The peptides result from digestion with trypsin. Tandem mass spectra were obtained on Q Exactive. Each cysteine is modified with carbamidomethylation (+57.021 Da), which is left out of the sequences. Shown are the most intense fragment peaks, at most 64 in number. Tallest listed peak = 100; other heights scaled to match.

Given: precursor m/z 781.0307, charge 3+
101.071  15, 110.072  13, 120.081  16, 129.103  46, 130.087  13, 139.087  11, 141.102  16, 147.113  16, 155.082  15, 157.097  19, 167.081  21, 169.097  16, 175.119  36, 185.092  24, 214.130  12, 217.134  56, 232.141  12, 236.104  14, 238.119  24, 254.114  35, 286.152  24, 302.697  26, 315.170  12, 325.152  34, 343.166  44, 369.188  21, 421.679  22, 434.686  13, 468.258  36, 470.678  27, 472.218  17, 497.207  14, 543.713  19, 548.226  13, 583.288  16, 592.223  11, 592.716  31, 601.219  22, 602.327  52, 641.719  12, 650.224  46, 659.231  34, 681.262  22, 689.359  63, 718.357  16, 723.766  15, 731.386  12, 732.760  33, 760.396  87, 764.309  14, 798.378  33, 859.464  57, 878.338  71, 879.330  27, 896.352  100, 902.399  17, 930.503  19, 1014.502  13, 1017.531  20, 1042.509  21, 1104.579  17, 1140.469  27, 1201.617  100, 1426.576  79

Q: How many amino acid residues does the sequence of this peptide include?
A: The peptide has 22 residues.

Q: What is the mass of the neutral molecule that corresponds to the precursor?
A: That works out to 2340.070 Da: (m/z − 1.00728) × 3.

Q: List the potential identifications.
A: RET[+79.9663]VDTNPFPSSAVASPTTAGR
ID confidence: secure, 99%

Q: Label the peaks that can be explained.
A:
175.12 y1 +R
232.14 y2 +G
602.33 y6
689.36 y7 +S
760.40 y8 +A
859.46 y9 +V
930.50 y10 +A
1017.53 y11 +S
1201.62 y13 +PS
286.15 b2 +RE
681.26 b5 +T[+79.9663]VD
896.35 b7 +TN
497.21 b8^2+ +P
1140.47 b9 +F
214.13 y2-H2O
369.19 b3-H3PO4
468.26 b4-H3PO4
548.23 b4-H2O
583.29 b5-H3PO4
798.38 b7-H3PO4
878.34 b7-H2O
879.33 b7-NH3
157.10 PS-CO internal
167.08 PS-H2O internal
185.09 PS internal
120.08 immonium F

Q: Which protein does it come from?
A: GYF domain-containing protein (NCU09657, Q7S266), residues 250 to 271.

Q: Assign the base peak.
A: Identity of m/z 896.352: b7 - the first 7 residues (RETVDTN), charge 1+.